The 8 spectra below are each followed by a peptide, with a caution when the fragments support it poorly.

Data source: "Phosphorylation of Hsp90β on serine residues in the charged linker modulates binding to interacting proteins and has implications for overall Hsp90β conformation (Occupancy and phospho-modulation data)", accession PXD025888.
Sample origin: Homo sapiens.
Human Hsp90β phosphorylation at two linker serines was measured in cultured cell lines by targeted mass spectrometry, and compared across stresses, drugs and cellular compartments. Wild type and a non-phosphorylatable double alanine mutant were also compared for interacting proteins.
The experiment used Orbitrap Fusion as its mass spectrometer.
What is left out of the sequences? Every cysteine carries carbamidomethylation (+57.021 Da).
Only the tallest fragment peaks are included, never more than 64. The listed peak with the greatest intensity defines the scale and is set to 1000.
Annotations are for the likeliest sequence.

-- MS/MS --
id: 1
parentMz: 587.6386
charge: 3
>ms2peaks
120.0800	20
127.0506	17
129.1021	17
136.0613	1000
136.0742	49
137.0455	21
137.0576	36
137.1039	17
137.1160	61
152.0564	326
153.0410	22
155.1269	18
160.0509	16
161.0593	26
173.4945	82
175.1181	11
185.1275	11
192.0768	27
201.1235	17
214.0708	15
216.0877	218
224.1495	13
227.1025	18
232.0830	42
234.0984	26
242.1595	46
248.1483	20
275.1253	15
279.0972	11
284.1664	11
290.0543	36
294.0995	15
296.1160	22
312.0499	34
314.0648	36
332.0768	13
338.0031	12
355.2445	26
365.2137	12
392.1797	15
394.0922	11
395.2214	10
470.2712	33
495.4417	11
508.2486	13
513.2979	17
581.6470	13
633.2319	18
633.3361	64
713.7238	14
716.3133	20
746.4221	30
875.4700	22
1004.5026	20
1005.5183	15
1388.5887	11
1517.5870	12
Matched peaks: none
Interpretation: none found

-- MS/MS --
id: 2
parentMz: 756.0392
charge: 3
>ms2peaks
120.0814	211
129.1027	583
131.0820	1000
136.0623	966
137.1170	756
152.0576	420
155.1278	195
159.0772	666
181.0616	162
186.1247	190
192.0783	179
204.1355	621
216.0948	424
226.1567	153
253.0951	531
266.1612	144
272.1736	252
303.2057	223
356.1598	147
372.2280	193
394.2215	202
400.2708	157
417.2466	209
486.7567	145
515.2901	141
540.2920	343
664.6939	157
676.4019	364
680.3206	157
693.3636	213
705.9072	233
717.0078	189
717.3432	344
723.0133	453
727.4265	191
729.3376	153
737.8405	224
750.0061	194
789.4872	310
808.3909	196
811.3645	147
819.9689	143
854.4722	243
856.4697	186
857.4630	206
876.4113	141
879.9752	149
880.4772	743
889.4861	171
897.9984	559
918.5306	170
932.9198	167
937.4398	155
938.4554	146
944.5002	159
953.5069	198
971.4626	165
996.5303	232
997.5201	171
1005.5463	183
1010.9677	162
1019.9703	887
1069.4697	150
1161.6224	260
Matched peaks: {"y1 +K[Label:13C(6)15N(2)]": 155.1278, "y4 +EQQ": 540.2920, "y5 +K[Label:13C(6)15N(2)]": 676.4019, "y6 +L": 789.4872, "y7 +E": 918.5306, "y9 +DQ": 1161.6224, "y11++ +K[Label:13C(6)15N(2)]L": 705.9072, "y13++ +LD": 819.9689, "b2 +SA": 159.0772, "y1-H2O": 137.1170, "y2-NH3": 266.1612, "y3-NH3": 394.2215, "y8-NH3++": 515.2901, "y14-H3PO4++": 854.4722, "y15-H3PO4++": 897.9984, "y15-NH3++": 938.4554, "y17-H3PO4++": 1005.5463, "b4-H2O": 356.1598, "a2": 131.0820}
Interpretation: SASQSS[Phospho]LDK[Label:13C(6)15N(2)]LDQELK[Label:13C(6)15N(2)]EQQK[Label:13C(6)15N(2)]
Probability correct: 70%
Other contenders: SASQS[Phospho]SLDK[Label:13C(6)15N(2)]LDQELK[Label:13C(6)15N(2)]EQQK[Label:13C(6)15N(2)] 25%

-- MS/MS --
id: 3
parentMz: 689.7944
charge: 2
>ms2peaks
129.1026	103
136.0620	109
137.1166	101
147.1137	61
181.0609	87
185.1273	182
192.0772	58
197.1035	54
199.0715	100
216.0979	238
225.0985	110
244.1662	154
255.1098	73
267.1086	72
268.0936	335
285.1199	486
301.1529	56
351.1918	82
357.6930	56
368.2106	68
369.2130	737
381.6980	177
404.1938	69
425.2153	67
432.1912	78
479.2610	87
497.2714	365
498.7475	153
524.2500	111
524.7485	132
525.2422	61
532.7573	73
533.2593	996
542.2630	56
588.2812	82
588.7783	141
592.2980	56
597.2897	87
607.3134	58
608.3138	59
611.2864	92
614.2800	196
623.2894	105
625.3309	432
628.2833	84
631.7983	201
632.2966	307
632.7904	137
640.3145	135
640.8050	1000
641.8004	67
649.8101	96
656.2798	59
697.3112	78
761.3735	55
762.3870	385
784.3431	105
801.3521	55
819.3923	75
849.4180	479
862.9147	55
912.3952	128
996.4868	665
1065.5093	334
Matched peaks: {"y1 +R[Label:13C(6)15N(4)]": 185.1273, "y3 +PS": 369.2130, "y4 +Q": 497.2714, "y5 +Q": 625.3309, "y6 +H": 762.3870, "y6++": 381.6980, "y7 +S": 849.4180, "y7++": 425.2153, "y8 +F": 996.4868, "y8++": 498.7475, "b2 +SQ": 216.0979, "y4-H2O": 479.2610, "y5-H2O": 607.3134, "y9-H3PO4": 1065.5093, "y9-H3PO4++": 533.2593, "y10-H3PO4++": 597.2897, "b2-NH3": 199.0715, "b3-H3PO4": 285.1199, "b4-H3PO4": 432.1912, "b6-H3PO4": 656.2798, "b7-H3PO4": 784.3431, "b8-H3PO4": 912.3952, "precursor-H3PO4++": 640.8050, "int. SH-CO": 197.1035, "int. SH": 225.0985}
Interpretation: SQS[Phospho]FSHQQPSR[Label:13C(6)15N(4)]
Probability correct: 99%
Other contenders: -

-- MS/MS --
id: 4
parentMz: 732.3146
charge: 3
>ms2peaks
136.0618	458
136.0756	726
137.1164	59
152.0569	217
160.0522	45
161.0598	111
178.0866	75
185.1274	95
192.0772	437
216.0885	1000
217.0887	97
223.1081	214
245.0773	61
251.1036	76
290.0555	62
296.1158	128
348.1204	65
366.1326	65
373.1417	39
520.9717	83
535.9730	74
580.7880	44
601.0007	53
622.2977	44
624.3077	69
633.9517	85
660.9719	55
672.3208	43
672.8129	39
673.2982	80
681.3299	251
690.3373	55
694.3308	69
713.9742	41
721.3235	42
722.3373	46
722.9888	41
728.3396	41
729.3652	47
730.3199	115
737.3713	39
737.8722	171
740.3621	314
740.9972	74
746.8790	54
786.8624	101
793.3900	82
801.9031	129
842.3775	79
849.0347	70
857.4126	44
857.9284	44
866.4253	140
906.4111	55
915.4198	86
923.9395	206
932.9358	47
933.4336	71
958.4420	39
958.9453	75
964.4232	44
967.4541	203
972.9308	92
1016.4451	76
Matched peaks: {"y1 +R[Label:13C(6)15N(4)]": 185.1274, "y6": 740.3621, "y11++": 673.2982, "y12++ +N": 730.3199, "y13++ +L": 786.8624, "y15++ +EQ": 915.4198, "y16++ +D": 972.9308, "y17++ +S": 1016.4451, "b2 +YS": 251.1036, "b3 +D": 366.1326, "y10-H3PO4++": 580.7880, "y11-H3PO4++": 624.3077, "y12-H3PO4++": 681.3299, "y13-H3PO4++": 737.8722, "y14-H3PO4++": 801.9031, "y14-NH3++": 842.3775, "y15-H3PO4++": 866.4253, "y15-H2O++": 906.4111, "y16-H3PO4++": 923.9395, "y16-NH3++": 964.4232, "y17-H3PO4++": 967.4541, "b3-H2O": 348.1204, "a2": 223.1081, "int. DE": 245.0773, "int. DEQ": 373.1417, "imm. Y": 136.0756}
Interpretation: YSDEQLNSGR[Label:13C(6)15N(4)]QS[Phospho]PSQNER[Label:13C(6)15N(4)]
Probability correct: 85%
Other contenders: YSDEQLNS[Phospho]GR[Label:13C(6)15N(4)]QSPSQNER[Label:13C(6)15N(4)] 10%

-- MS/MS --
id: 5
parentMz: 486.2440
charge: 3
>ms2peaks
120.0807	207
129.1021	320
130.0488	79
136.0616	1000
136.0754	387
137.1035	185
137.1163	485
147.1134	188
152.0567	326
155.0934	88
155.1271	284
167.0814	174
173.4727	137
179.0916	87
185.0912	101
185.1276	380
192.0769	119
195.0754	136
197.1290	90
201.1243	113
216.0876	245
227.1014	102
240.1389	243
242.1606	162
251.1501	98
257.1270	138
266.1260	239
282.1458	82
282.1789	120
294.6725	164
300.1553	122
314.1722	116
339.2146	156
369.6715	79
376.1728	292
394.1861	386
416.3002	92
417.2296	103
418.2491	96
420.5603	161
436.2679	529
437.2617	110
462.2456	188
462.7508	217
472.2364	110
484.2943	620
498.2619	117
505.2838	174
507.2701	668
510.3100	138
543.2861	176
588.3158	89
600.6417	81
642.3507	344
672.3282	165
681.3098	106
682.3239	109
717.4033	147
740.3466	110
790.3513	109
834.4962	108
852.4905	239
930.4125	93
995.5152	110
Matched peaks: {"y1 +K[Label:13C(6)15N(2)]": 155.1271, "y2 +S": 242.1606, "y3 +P": 339.2146, "y4 +P": 436.2679, "b2 +HQ": 266.1260, "b3 +Q": 394.1861, "b4 +I": 507.2701, "b6 +PL": 717.4033, "y1-H2O": 137.1163, "y5-H3PO4": 505.2838, "y6-H3PO4": 642.3507, "y8-H3PO4": 852.4905, "b3-H2O": 376.1728, "b8-H3PO4++": 462.2456, "int. PPS": 282.1458, "b8-H3PO4++ 13C": 462.7508}
Interpretation: HQQIPLHS[Phospho]PPSK[Label:13C(6)15N(2)]
Probability correct: 99%
Other contenders: -

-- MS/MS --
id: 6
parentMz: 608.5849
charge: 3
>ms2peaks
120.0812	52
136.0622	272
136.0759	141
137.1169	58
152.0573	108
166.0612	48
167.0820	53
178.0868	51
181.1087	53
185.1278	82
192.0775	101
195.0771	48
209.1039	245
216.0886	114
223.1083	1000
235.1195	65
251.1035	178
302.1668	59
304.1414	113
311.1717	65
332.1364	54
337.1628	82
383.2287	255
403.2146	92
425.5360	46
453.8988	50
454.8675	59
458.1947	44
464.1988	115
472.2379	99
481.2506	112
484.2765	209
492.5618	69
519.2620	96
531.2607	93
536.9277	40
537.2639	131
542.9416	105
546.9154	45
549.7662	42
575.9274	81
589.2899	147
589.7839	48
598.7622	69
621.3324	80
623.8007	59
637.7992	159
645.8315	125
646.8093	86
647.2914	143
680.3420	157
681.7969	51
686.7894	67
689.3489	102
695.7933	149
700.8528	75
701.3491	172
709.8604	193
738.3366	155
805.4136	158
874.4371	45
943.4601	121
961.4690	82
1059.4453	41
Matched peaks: {"y1 +R[Label:13C(6)15N(4)]": 185.1278, "y3 +PT": 383.2287, "y4 +T": 484.2765, "y5 +H": 621.3324, "y5++": 311.1717, "y7++ +PS": 403.2146, "y9 +SS[Phospho]": 1059.4453, "y10++ +H": 598.7622, "y11++ +P": 647.2914, "b2 +SY": 251.1035, "y5-H2O++": 302.1668, "y8-H3PO4": 874.4371, "y9-H3PO4": 961.4690, "y10-H3PO4++": 549.7662, "y12-H3PO4++": 681.7969, "y13-H3PO4++": 738.3366, "a2": 223.1083, "precursor-H3PO4+++": 575.9274, "int. PH": 235.1195, "imm. Y": 136.0759}
Interpretation: SYIS[Phospho]PHSS[Phospho]PSHTPTR[Label:13C(6)15N(4)]
Probability correct: 95%
Other contenders: -

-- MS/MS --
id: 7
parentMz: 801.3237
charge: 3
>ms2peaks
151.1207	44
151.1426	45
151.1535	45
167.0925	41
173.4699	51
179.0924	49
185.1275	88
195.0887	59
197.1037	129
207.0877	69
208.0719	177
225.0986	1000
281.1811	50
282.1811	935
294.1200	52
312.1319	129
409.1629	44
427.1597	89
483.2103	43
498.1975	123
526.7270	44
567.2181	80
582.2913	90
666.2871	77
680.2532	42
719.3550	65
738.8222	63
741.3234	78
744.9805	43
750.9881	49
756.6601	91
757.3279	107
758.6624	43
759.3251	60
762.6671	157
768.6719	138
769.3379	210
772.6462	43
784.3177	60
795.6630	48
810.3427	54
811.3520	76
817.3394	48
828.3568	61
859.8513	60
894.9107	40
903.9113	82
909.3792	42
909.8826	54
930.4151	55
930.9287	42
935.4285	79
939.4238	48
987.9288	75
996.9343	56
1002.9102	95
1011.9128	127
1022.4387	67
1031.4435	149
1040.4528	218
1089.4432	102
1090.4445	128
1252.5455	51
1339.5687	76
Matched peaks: {"y1 +R[Label:13C(6)15N(4)]": 185.1275, "y2 +P": 282.1811, "y6": 680.2532, "y7 +H": 817.3394, "y7++": 409.1629, "y16++": 859.8513, "y17++ +V": 909.3792, "y21++": 1089.4432, "b2 +SH": 225.0986, "b3 +S": 312.1319, "b4 +D": 427.1597, "b5 +A": 498.1975, "b8 +SVG": 741.3234, "b9 +S": 828.3568, "b10++ +H": 483.2103, "b11++ +S": 526.7270, "y6-H3PO4": 582.2913, "y7-H3PO4": 719.3550, "y9-H3PO4": 935.4285, "y12-H3PO4": 1252.5455, "y13-H3PO4": 1339.5687, "y14-H3PO4++": 738.8222, "y18-H3PO4++": 903.9113, "y19-H3PO4++": 939.4238, "y20-H3PO4++": 996.9343, "y21-H3PO4++": 1040.4528, "b2-H2O": 207.0877, "b3-H2O": 294.1200, "b6-H2O": 567.2181, "b7-H2O": 666.2871, "b9-H2O": 810.3427, "b16-H2O++": 784.3177, "b21-H3PO4++": 1011.9128, "a2": 197.1037, "precursor-H3PO4+++": 768.6719, "precursor-NH3+++": 795.6630, "int. HG-CO": 167.0925, "int. HG": 195.0887, "y17++ 13C": 909.8826}
Interpretation: SHSDASVGSHSSTESEHGSSS[Phospho]PR[Label:13C(6)15N(4)]
Probability correct: 85%
Other contenders: SHSDASVGSHSSTESEHGSS[Phospho]SPR[Label:13C(6)15N(4)] 5%; SHSDASVGSHSSTESEHGS[Phospho]SSPR[Label:13C(6)15N(4)] 5%

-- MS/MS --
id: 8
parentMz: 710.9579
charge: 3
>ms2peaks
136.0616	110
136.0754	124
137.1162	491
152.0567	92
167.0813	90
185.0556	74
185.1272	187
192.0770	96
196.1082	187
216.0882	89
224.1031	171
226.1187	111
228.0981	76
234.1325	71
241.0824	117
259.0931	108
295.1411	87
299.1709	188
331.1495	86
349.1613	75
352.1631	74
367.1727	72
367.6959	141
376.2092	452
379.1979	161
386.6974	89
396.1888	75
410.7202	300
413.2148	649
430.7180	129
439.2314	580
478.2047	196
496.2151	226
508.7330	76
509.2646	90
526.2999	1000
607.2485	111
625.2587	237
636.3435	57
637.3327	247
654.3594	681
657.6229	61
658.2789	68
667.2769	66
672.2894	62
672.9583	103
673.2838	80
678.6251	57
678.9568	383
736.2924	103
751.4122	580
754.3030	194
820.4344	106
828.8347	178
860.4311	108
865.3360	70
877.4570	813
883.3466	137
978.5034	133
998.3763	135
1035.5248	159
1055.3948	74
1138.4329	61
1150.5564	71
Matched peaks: {"y1 +R[Label:13C(6)15N(4)]": 185.1272, "y2 +N": 299.1709, "y3 +N": 413.2148, "y4 +L": 526.2999, "y5 +Q": 654.3594, "y6 +P": 751.4122, "y6++": 376.2092, "b3 +DDK[Label:13C(6)15N(2)]": 367.1727, "b4 +E": 496.2151, "b5 +E": 625.2587, "b6 +E": 754.3030, "b7 +E": 883.3466, "b8 +D": 998.3763, "b9 +G": 1055.3948, "y3-NH3": 396.1888, "y5-NH3": 637.3327, "y6-NH3++": 367.6959, "y7-H3PO4": 820.4344, "y7-H3PO4++": 410.7202, "y8-H3PO4": 877.4570, "y8-H3PO4++": 439.2314, "y9-H3PO4": 978.5034, "y10-H3PO4": 1035.5248, "y11-H3PO4": 1150.5564, "b3-H2O": 349.1613, "b4-H2O": 478.2047, "b6-H2O": 736.2924, "b7-H2O": 865.3360, "b10-H2O": 1138.4329, "int. PQ": 226.1187, "int. EE-H2O": 241.0824, "int. EE": 259.0931}
Interpretation: DDK[Label:13C(6)15N(2)]EEEEDGTGS[Phospho]PQLNNR[Label:13C(6)15N(4)]
Probability correct: 99%
Other contenders: -